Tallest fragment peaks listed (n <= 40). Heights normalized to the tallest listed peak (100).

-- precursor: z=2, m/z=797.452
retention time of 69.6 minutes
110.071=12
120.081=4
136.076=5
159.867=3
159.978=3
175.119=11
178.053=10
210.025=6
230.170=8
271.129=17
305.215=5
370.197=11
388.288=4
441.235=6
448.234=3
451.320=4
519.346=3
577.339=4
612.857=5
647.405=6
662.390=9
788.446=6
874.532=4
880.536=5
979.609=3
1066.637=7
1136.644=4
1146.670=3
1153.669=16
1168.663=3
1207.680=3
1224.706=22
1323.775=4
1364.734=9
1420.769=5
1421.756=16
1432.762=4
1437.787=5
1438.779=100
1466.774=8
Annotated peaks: y1 +R 175.12, y3 +LC[Carbamidomethyl] 448.23, b7 1146.67, parent-18^2+ 788.45, tag ion 305.22
Candidates: {"LTLEQK[TMTpro]ELC[Carbamidomethyl]R": 0.30, "anything else": 0.70}
Observed mass: 1592.889 Da

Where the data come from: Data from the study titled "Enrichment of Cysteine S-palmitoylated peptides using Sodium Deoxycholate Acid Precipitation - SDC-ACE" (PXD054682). Species in the dataset: Acyrthosiphon pisum and Mus musculus. Peptides were generated by digestion with trypsin. Fragmentation by HCD.